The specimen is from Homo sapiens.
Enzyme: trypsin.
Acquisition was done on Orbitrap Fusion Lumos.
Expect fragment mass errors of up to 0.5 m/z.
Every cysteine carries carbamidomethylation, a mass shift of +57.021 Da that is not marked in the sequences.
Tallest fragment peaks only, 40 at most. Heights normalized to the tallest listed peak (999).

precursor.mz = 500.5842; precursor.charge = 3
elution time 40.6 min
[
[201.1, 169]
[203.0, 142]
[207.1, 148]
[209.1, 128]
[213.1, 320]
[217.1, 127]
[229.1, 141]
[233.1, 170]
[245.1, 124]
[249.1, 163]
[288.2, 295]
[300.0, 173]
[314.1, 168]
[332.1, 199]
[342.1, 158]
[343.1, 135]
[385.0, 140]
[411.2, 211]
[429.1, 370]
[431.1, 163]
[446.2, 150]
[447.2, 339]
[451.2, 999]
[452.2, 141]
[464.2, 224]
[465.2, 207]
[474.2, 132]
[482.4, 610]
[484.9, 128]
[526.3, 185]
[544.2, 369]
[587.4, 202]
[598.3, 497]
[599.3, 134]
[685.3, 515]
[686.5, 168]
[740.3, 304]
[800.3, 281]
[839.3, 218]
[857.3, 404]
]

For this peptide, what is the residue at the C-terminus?
It is arginine (R).

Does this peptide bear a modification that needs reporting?
No, none.

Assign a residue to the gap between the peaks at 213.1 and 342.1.
The peaks are 129.0 apart, matching glutamate (E) with residue mass 129.0.

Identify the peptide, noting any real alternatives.
IVESDVGDSFYIR
Assignment confidence: 99%
Other possibilities: -

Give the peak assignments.
y3 (451.2); y5 (685.3); y4 (598.3); y7 (857.3); y7^2 or b4 (429.1); b5 (544.2); b2 (213.1); y2 (288.2); y6 (800.3); y7-18 (839.3); b4-18 (411.2); b3 (342.1); y3 iso1 (452.2); y4 iso1 (599.3)

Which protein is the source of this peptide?
Tight junction protein 1 (TJP1, Q07157), residues 510 to 522.

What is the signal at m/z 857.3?
The annotation at m/z 857.3 is y7, which stands for the last 7 residues (GDSFYIR), charge 1+.